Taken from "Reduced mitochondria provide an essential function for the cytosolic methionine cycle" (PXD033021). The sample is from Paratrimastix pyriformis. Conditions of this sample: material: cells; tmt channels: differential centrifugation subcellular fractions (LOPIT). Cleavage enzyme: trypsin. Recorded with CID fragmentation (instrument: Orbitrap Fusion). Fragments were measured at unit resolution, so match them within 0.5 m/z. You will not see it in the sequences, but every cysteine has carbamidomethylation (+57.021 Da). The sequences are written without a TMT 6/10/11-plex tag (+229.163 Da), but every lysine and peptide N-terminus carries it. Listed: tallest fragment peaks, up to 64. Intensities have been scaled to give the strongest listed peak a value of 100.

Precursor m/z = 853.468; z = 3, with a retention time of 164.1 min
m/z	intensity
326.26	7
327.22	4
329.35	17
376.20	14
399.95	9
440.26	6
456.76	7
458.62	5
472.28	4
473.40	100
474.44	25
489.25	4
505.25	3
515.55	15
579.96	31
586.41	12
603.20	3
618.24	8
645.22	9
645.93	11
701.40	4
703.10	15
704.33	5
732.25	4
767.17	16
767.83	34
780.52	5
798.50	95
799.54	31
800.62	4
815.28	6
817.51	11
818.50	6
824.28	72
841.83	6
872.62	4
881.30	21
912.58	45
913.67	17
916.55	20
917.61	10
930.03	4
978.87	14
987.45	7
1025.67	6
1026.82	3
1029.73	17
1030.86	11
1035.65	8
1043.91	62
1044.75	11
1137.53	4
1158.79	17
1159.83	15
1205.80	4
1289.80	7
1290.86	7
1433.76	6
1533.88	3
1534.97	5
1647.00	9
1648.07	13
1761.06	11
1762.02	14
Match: VPYDIVLEMDEINPDLPK
Probability: 99%
Modified residues: only the fixed ones | Share of listed intensity explained: 82% | Taxon: Paratrimastix pyriformis | Neutral mass: 2557.382 Da | Residues whose order the peaks leave open: P2-I5, P14-D15
Peak annotations: 329.35: b1 | 376.20: y1 | 399.95: y5++ | 456.76: y6++ | 473.40: y2 | 474.44: y2 iso1 | 515.55: b7++ | 579.96: b8++ | 586.41: y3 | 645.22: b9++ | 703.10: b10++ | 767.83: b11++ | 780.52: y5-H2O | 798.50: y5 | 799.54: y5 iso1 | 817.51: b5 | 818.50: b5 iso1 | 824.28: b12++ | 881.30: b13++ | 912.58: y6 | 913.67: y6 iso1 | 916.55: b6 | 917.61: b6 iso1 | 1025.67: y7 | 1026.82: y7 iso1 | 1029.73: b7 | 1030.86: b7 iso1 | 1043.91: b16++ | 1158.79: b8 | 1159.83: b8 iso1 | 1289.80: b9 | 1290.86: b9 iso1 | 1533.88: b11 | 1647.00: b12 | 1761.06: b13 | 1762.02: b13 iso1